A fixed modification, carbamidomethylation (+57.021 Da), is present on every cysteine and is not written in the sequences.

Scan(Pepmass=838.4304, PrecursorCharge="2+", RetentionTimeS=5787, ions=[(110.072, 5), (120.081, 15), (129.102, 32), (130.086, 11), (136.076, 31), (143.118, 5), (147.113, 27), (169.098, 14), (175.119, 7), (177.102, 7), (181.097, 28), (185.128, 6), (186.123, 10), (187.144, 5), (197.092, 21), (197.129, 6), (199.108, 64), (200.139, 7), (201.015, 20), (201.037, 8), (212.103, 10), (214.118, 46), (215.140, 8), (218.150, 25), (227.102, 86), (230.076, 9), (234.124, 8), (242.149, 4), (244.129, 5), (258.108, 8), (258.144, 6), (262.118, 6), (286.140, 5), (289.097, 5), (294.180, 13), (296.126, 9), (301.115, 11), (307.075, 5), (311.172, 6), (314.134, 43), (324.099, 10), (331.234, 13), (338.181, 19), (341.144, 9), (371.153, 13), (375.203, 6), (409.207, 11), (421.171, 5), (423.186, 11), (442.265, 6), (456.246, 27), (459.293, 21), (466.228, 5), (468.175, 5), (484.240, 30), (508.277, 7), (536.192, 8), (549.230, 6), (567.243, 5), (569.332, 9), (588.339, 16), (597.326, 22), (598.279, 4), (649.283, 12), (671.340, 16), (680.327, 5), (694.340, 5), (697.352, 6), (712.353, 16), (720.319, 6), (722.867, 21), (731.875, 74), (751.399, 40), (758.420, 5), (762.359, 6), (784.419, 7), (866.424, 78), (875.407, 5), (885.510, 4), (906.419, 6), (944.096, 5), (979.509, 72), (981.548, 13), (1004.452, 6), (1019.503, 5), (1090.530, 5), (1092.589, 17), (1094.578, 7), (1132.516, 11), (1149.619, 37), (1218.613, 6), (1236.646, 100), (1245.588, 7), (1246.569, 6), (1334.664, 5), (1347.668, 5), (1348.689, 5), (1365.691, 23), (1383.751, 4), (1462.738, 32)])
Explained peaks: 147.113 -> y1 +K, 218.150 -> y2 +A, 331.234 -> y3 +L, 459.293 -> y4 +Q, 588.339 -> y5 +E, 751.399 -> y6 +Y, 866.424 -> y7 +D, 979.509 -> y8 +I, 1092.589 -> y9 +L, 1149.619 -> y10 +G, 1236.646 -> y11 +S, 1365.691 -> y12 +E, 1462.738 -> y13 +P, 731.875 -> y13(2+), 214.118 -> b2 +VN, 311.172 -> b3 +P, 697.352 -> b7, 129.102 -> y1-H2O, 130.086 -> y1-NH3, 200.139 -> y2-H2O, 442.265 -> y4-NH3, 1347.668 -> y12-H2O, 722.867 -> y13-H2O(2+), 197.092 -> b2-NH3, 423.186 -> b4-NH3, 567.243 -> b6-NH3, 680.327 -> b7-NH3, 186.123 -> a2, 185.128 -> internal-LA, 199.108 -> internal-PE-CO, 212.103 -> internal-NP, 227.102 -> internal-PE, 242.149 -> internal-QL, 258.108 -> internal-EQ, 258.144 -> internal-SGL, 296.126 -> internal-PES-H2O, 314.134 -> internal-PES, 341.144 -> internal-NPE, 371.153 -> internal-PESG, 421.171 -> internal-YEQ, 484.240 -> internal-PESGL, 597.326 -> internal-PESGLI, 136.076 -> immonium Y
Peptide call: VNPESGLIDYEQLAK, probability 0.99
Modifications: none; Formula: C74H118N18O26; Theoretical neutral mass: 1674.8465 Da; Precursor error: -0.1 ppm; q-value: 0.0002; Protein match: Serine hydroxymethyltransferase (GEV33_010343, A0A8J6HE58); Taxon: Tenebrio molitor; Precursor neutral mass: 1674.846 Da

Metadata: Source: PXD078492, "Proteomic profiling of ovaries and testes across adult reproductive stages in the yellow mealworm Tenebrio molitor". Species sampled: Tenebrio molitor. Recorded for this sample: material: ovary; time: 1 days post-eclosion. The peptides come from proteins digested with trypsin. Note that the data were acquired on Q Exactive HF with HCD fragmentation.